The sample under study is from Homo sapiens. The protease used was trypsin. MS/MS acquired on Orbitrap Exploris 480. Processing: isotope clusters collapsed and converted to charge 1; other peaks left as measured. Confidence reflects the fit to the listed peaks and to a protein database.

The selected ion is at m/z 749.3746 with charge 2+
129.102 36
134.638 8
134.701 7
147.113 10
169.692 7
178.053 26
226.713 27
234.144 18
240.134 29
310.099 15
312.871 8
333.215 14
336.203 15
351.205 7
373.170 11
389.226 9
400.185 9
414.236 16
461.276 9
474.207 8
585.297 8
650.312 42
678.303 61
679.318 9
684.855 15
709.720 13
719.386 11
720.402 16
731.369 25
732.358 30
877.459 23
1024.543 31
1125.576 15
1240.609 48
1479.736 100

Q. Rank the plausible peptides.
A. EKDTFESTVQVSK - near certain

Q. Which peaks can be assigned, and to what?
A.
- 129.102: y1-H2O+
- 147.113: y1+
- 234.144: y2+
- 240.134: b2-H2O+
- 333.215: y3+
- 373.170: b3+
- 414.236: internal-VQVS
- 461.276: y4+
- 684.855: y12++
- 877.459: y8+
- 1024.543: y9+
- 1125.576: y10+
- 1240.609: y11+

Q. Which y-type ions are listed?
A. y1, y2, y3, y4, y8, y9, y10, y11 and y12.